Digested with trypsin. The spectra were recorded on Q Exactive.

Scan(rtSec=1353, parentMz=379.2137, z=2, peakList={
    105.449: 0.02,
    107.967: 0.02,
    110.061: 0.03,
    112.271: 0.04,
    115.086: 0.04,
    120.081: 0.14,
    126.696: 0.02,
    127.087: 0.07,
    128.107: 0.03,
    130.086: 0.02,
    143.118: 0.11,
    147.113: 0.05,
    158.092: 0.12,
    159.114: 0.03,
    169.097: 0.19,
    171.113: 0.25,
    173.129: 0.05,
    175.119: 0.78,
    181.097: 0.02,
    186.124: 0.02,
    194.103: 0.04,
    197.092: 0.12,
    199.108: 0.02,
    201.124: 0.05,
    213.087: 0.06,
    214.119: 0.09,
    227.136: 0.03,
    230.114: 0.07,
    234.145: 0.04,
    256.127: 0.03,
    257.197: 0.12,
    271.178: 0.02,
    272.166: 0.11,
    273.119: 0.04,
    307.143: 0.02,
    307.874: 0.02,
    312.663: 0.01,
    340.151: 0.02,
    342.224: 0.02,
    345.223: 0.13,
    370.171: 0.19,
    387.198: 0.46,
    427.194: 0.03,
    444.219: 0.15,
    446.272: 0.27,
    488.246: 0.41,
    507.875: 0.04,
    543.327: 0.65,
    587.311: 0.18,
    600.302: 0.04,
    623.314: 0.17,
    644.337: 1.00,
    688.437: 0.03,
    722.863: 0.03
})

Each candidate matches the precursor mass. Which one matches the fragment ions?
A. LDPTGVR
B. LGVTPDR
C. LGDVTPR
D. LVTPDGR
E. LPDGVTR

Candidate B, LGVTPDR. Matched b and y ions stand at 2 for A, 6 for B, 4 for C, 3 for D and 2 for E.

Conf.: 98%
Fragment ions: 143.118 [a2], 158.092 [y1-NH3], 171.113 [b2], 173.129 [int(VT-CO)], 175.119 [y1], 181.097 [int(TP-H2O)], 199.108 [int(TP)], 201.124 [int(VT)], 213.087 [int(PD)], 273.119 [y2-NH3], 370.171 [y3-NH3], 387.198 [y3], 488.246 [y4], 587.311 [y5], 644.337 [y6]